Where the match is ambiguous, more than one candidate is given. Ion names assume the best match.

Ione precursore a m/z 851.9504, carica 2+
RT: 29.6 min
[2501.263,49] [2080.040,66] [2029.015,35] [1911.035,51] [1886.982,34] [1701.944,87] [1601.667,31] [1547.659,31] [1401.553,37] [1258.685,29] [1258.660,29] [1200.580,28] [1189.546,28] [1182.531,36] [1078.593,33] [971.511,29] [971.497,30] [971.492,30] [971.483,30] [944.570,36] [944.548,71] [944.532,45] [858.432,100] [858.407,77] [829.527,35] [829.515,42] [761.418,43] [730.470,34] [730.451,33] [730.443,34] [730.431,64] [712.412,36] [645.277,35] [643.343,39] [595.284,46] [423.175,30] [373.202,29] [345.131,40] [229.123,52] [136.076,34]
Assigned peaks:
- 730.443: y6
- 829.515: y7 +V
- 944.548: y8 +D
- 1258.685: y11 +NTV
Interpretation: SVEENTVDVEILRVT
Reliability: highly likely, 90%
PTMs: none
Theoretical neutral mass: 1701.8785 Da
Taxon: Homo sapiens
Order not shown by the fragments: S1-E4, N5-V7, E10-T15

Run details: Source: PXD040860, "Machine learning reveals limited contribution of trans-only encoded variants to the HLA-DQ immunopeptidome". Species of origin: Homo sapiens. Sample conditions: run type: fraction series; strain: IHW09052; material: HLA-homozygous B lymphoblastoid cells; medium: RPMI with 15% fetal bovine serum and sodium pyruvate; extract: HLA-DQ-bound peptides (SPVL3 antibody affinity eluate); fraction: RP-HPLC fraction 23. There was no protease digestion in this experiment. Note that the instrument was TripleTOF 5600.